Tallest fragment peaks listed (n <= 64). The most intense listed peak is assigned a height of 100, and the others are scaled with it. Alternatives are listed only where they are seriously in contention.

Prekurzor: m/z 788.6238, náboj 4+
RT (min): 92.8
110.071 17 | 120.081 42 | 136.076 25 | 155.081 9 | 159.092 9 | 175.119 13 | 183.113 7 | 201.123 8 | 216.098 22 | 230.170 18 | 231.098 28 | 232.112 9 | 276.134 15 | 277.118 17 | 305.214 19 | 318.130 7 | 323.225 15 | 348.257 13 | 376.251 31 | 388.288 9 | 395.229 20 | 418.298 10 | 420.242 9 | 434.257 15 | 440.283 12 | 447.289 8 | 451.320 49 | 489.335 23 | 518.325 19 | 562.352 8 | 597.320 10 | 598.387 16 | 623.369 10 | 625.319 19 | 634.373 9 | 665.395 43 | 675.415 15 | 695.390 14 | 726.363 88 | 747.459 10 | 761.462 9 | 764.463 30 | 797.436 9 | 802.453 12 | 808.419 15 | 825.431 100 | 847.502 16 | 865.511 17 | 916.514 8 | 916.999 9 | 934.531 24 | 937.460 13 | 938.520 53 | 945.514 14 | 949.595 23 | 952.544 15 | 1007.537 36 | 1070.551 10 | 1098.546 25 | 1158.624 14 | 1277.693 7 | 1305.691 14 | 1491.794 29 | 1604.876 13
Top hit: [TMTpro]-IGSMDELEEGESYVC[Carbamidomethyl]SSDNFFK[TMTpro]
Reliability: 0.90
Modifications: a TMTpro tag on the N-terminus, carbamidomethylation on C15 and a TMTpro tag on K22
Intensity explained: 16%
Cleavages seen: 6 of 21
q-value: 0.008
Protein match: Neuronal migration protein doublecortin (Dcx, Q9ESI7)
Protein positions: 113-134
Species: Rattus norvegicus
Stretches of unproven order: G2-S3, M4-D5, L7-F20
Marked peaks:
110.071 17 = none | 120.081 42 = Imm-F | 136.076 25 = Imm-Y | 155.081 9 = none | 159.092 9 = none | 175.119 13 = none | 183.113 7 = none | 201.123 8 = none | 216.098 22 = none | 230.170 18 = none | 231.098 28 = none | 232.112 9 = none | 276.134 15 = none | 277.118 17 = none | 305.214 19 = tag ion | 318.130 7 = none | 323.225 15 = none | 348.257 13 = none | 376.251 31 = none | 388.288 9 = none | 395.229 20 = none | 418.298 10 = b1 | 420.242 9 = none | 434.257 15 = none | 440.283 12 = none | 447.289 8 = none | 451.320 49 = y1 | 489.335 23 = none | 518.325 19 = none | 562.352 8 = b3 | 597.320 10 = none | 598.387 16 = y2 | 623.369 10 = none | 625.319 19 = none | 634.373 9 = none | 665.395 43 = none | 675.415 15 = none | 695.390 14 = none | 726.363 88 = none | 747.459 10 = none | 761.462 9 = none | 764.463 30 = none | 797.436 9 = none | 802.453 12 = none | 808.419 15 = b5 | 825.431 100 = none | 847.502 16 = none | 865.511 17 = none | 916.514 8 = none | 916.999 9 = none | 934.531 24 = none | 937.460 13 = b6 | 938.520 53 = none | 945.514 14 = none | 949.595 23 = none | 952.544 15 = none | 1007.537 36 = none | 1070.551 10 = none | 1098.546 25 = none | 1158.624 14 = none | 1277.693 7 = none | 1305.691 14 = none | 1491.794 29 = none | 1604.876 13 = none

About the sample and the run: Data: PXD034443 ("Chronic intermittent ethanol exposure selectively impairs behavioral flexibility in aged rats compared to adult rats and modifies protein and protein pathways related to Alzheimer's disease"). The sample was obtained from Rattus norvegicus. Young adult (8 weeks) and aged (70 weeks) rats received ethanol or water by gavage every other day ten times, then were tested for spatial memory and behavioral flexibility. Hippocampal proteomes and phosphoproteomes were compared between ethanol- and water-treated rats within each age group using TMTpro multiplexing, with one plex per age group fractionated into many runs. Conditions of this sample: material: hippocampus; time: young adult (8 weeks old at start); tmt mix: ethanol gavage and water gavage rats; fraction: 18. The protease here was trypsin. Instrument | Q Exactive HF.